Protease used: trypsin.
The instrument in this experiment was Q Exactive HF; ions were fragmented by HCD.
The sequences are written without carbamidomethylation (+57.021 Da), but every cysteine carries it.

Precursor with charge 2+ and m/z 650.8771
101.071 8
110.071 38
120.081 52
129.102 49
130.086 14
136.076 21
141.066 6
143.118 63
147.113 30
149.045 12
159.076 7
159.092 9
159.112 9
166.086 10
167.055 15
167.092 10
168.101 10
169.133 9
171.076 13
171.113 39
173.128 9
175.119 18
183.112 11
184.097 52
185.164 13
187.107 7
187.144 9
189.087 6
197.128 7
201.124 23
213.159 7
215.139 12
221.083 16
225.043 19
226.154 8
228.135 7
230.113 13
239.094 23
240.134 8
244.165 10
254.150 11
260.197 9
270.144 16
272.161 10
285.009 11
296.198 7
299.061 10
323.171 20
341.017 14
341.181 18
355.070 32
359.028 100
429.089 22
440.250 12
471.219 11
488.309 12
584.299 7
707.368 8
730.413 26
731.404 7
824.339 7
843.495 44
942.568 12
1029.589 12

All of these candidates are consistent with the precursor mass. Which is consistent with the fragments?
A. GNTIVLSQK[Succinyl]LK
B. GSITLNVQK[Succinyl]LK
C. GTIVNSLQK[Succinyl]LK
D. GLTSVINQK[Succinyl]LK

D, which is GLTSVINQK[Succinyl]LK. Matched b and y ions by option: 3 for A, 4 for B, 6 for C and 9 for D.

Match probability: 99%
Assigned peaks: 101.071 immonium Q, 129.102 y1-H2O, 130.086 y1-NH3, 143.118 a2, 147.113 y1, 171.113 b2, 244.165 a3, 254.150 b3-H2O, 260.197 y2, 272.161 b3, 341.181 b4-H2O, 440.250 b5-H2O, 471.219 int. NQK[Succinyl], 488.309 y3, 730.413 y5, 843.495 y6, 942.568 y7, 1029.589 y8